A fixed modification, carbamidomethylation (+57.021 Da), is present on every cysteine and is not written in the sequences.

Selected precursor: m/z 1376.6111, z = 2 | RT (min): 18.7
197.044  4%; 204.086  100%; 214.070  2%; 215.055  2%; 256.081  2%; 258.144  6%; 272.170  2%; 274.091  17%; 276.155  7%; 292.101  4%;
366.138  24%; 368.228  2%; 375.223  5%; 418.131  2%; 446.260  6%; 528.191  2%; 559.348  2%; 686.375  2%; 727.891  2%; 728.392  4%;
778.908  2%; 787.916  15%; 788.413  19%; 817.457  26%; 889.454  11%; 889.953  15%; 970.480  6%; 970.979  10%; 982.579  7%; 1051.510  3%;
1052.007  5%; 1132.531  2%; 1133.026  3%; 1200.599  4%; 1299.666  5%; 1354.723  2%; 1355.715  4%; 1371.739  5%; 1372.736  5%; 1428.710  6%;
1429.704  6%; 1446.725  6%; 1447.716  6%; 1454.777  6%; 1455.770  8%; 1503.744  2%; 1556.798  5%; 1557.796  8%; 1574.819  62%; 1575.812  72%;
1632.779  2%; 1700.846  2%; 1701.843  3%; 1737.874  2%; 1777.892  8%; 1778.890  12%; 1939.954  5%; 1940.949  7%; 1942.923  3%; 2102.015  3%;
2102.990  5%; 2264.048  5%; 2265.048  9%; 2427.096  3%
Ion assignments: [(276.155, "y2 +EK"), (375.223, "y3 +V"), (446.260, "y4 +A"), (559.348, "y5 +L"), (258.144, "y2-H2O"), (204.086, "ox HexNAc"), (366.138, "ox HexHexNAc"), (528.191, "ox Hex2HexNAc"), (686.375, "Y0 2+"), (787.916, "Y1 2+"), (889.454, "Y2 2+"), (970.480, "Y3 2+"), (1051.510, "Y4 2+"), (1132.531, "Y5 2+"), (1371.739, "Y0"), (1574.819, "Y1"), (1777.892, "Y2"), (1939.954, "Y3"), (2102.015, "Y4"), (2264.048, "Y5"), (788.413, "Y1 2+ isotope"), (889.953, "Y2 2+ isotope"), (970.979, "Y3 2+ isotope"), (1052.007, "Y4 2+ isotope"), (1133.026, "Y5 2+ isotope"), (1372.736, "Y0 isotope"), (1575.812, "Y1 isotope"), (1778.890, "Y2 isotope"), (1940.949, "Y3 isotope"), (2265.048, "Y5 isotope")]
Best hit: CRPINATLAVEK with an N-glycan of about 1378 Da, composition not settled, taking the precursor as the M+2 isotope peak (good, 90%)
Measured neutral mass: 2751.208 Da

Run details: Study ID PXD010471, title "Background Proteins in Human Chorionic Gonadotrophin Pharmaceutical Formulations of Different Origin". Species of origin: Homo sapiens. Peptides were generated by digestion with trypsin. Instrument: Q Exactive, HCD.